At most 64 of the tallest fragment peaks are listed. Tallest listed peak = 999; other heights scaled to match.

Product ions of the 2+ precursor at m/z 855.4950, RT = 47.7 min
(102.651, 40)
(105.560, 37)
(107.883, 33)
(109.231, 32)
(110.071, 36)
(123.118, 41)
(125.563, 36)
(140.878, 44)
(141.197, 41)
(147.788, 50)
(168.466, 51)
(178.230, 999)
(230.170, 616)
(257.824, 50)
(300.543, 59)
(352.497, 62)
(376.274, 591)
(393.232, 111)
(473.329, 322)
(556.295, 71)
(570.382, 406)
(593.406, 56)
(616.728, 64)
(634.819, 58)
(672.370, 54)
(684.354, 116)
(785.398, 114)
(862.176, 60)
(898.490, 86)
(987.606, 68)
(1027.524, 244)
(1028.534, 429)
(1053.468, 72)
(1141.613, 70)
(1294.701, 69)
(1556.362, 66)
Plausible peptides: {"(tmt)-YYQTIEIPPK(tmt)": 0.99}
Calculated mass: 1708.9806 Da | Error: -3.0 ppm | Bond coverage: 9 of 9 | Taxon: Rattus norvegicus | Measured neutral mass: 1708.975 Da
Labelled peaks:
- 376.274: y1 +K(tmt)
- 473.329: y2 +P
- 570.382: y3 +P
- 393.232: b1 +(tmt)-Y
- 556.295: b2 +Y
- 684.354: b3 +Q
- 785.398: b4 +T
- 898.490: b5 +I
- 1027.524: b6 +E
- 230.170: tag ion

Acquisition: The sample was prepared from Rattus norvegicus. Peptides were produced with trypsin as the protease. The spectra come from Q Exactive, and fragmentation was by HCD.